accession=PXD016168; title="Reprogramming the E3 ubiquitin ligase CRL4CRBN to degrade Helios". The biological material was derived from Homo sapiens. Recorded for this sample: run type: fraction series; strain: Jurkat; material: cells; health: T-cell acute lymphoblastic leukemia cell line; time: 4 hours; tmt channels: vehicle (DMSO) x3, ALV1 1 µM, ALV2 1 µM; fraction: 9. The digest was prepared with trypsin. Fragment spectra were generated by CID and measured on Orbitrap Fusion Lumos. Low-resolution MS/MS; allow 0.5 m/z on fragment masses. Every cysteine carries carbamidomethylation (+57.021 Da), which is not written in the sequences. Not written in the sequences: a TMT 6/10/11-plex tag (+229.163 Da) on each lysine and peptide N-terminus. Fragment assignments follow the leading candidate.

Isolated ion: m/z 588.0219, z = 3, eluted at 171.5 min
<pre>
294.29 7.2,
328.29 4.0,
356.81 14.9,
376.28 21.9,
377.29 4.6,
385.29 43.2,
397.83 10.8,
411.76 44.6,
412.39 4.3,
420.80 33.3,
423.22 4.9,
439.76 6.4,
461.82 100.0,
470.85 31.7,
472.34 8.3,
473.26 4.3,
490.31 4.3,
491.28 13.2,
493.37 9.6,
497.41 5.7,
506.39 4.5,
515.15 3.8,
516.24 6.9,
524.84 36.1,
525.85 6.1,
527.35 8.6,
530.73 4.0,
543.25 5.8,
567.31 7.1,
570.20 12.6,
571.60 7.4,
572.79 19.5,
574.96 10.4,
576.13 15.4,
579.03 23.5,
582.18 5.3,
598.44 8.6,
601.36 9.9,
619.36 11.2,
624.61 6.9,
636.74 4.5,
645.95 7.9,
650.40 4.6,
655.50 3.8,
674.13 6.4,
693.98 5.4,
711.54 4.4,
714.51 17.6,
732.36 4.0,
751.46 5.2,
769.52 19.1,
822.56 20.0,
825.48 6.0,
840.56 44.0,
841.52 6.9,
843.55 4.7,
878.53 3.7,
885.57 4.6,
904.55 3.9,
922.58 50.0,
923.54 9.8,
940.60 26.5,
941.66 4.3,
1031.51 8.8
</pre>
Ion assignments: no assignments
Best match: no peptide assigned